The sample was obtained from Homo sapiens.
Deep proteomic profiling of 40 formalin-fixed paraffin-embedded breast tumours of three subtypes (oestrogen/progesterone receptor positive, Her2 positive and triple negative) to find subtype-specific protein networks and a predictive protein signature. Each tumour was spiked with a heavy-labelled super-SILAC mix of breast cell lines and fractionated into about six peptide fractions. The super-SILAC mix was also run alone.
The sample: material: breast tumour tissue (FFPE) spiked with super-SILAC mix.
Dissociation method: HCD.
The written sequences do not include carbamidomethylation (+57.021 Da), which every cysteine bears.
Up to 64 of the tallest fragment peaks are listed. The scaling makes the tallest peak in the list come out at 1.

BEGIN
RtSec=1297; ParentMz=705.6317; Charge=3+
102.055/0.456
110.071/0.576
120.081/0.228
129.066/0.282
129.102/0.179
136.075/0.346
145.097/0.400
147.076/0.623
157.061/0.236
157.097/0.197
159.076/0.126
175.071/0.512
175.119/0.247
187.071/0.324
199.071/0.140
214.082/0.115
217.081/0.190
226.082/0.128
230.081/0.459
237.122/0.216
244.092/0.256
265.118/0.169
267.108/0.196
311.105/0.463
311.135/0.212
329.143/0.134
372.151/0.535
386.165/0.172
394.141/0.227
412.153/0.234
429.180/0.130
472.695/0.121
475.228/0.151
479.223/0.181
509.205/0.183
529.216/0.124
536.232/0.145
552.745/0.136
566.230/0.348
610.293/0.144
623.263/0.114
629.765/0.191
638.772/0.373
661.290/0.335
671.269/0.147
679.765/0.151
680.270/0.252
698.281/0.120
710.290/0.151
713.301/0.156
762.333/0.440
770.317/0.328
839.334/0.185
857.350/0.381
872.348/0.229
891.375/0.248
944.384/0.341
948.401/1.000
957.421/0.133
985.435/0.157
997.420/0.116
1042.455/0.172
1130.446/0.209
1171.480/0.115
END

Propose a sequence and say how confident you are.
SSSSGQHGSGLGESSGFGHHES 99%

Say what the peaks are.
372.151 = y3 +HES; 509.205 = y4 +H; 566.230 = y5 +G; 713.301 = y6 +F; 770.317 = y7 +G; 857.350 = y8 +S; 429.180 = y8^2; 944.384 = y9 +S; 472.695 = y9^2; 1130.446 = y11 +GE; 175.071 = b2 +SS; 671.269 = b7; 872.348 = b10 +GSG; 985.435 = b11 +L; 1042.455 = b12 +G; 1171.480 = b13 +E; 629.765 = b14^2 +S; 217.081 = y2-H2O; 839.334 = y8-H2O; 157.061 = b2-H2O; 244.092 = b3-H2O; 710.290 = b8-H2O; 147.076 = a2; 159.076 = int(GE-CO); 187.071 = int(GE); 267.108 = int(HE); 102.055 = imm E; 110.071 = imm H; 120.081 = imm F